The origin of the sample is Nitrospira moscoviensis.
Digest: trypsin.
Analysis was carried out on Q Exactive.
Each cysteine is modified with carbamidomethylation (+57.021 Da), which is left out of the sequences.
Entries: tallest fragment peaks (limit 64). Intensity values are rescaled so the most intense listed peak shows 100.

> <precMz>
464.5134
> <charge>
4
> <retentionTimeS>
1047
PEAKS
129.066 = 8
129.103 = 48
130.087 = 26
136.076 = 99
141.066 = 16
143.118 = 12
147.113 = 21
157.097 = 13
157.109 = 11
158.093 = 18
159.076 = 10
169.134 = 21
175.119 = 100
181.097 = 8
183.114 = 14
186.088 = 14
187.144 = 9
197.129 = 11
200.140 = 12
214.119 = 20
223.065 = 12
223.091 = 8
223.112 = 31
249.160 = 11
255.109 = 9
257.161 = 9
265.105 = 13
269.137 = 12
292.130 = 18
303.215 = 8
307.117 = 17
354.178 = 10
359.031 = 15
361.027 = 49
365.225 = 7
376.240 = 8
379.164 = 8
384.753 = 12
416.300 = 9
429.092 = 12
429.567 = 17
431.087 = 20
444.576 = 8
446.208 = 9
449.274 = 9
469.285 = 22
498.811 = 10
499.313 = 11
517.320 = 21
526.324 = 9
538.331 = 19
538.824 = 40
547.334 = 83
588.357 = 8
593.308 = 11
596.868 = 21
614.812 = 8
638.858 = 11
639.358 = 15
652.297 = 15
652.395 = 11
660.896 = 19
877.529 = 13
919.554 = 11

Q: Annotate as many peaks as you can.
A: y1 +R 175.119 | y4 +PAR 499.313 | y6^2 +IR 384.753 | y7^2 +E 449.274 | y8^2 +V 498.811 | y9^2 +P 547.334 | y9^3 365.225 | y10^2 +V 596.868 | y11^2 +Q 660.896 | b2 +VG 157.097 | b3 +G 214.119 | y1-H2O 157.109 | y1-NH3 158.093 | y6-NH3^2 376.240 | y9-H2O^2 538.331 | y9-NH3^2 538.824 | y10-NH3^2 588.357 | b5-H2O 354.178 | a2 129.103 | int. GA 129.066 | int. AS-H2O 141.066 | int. AS 159.076 | int. VP-CO 169.134 | int. GGA 186.088 | int. VP 197.129 | int. YQ 292.130 | int. SYQ 379.164 | Imm-Y 136.076

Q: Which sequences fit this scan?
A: VGGASYQVPVEIRPARR, firm